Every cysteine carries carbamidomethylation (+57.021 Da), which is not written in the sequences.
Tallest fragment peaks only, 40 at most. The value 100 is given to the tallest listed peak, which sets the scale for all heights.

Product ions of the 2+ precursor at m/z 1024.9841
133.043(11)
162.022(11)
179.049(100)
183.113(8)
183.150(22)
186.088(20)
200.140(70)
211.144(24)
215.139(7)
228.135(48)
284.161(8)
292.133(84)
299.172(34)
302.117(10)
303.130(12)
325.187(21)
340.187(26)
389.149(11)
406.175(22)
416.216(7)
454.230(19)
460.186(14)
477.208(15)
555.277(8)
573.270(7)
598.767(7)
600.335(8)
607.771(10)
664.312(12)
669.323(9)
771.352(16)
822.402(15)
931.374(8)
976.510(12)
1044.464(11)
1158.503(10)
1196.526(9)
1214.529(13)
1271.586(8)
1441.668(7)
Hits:
- NLPIENTTDCLSTLANLC [high]
PTMs: only the fixed ones
Molecular formula: C84H141N23O32S2
Error: -0.9 ppm
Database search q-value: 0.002
Protein: Protein FAM49B-like (LOC116296881, A0A6P8I001)
Order not fixed by the main ion series: N1-L2, I4-C10, S12-L14
Ions assigned:
133.043(11) C(cam) immonium
162.022(11) n/a
179.049(100) y1
183.113(8) n/a
183.150(22) int LP-CO
186.088(20) int AN
200.140(70) a2
211.144(24) int LP
215.139(7) int TL
228.135(48) b2
284.161(8) n/a
292.133(84) y2
299.172(34) int LAN
302.117(10) n/a
303.130(12) n/a
325.187(21) b3
340.187(26) int PIE
389.149(11) y3-NH3
406.175(22) y3
416.216(7) n/a
454.230(19) int PIEN
460.186(14) y4-NH3
477.208(15) y4
555.277(8) int PIENT
573.270(7) y5-NH3
598.767(7) n/a
600.335(8) n/a
607.771(10) n/a
664.312(12) n/a
669.323(9) n/a
771.352(16) n/a
822.402(15) n/a
931.374(8) n/a
976.510(12) n/a
1044.464(11) n/a
1158.503(10) b10
1196.526(9) n/a
1214.529(13) n/a
1271.586(8) b11
1441.668(7) b13-H2O

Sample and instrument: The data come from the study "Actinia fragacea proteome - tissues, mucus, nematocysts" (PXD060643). The biological source of the sample is Actinia fragacea. Proteome survey of the sea anemone Actinia fragacea, comparing the venomous nematocyst extract with four tissues (acrorhagi, tentacles, mesenteric filaments, column) and mucus secretion. Nematocysts were isolated from pooled tentacles of specimen batches, and tissues and mucus were dissected from three specimens, to catalogue toxins, antimicrobial peptides and other bioactive proteins. Digestion: trypsin. Acquired on Q Exactive HF with HCD.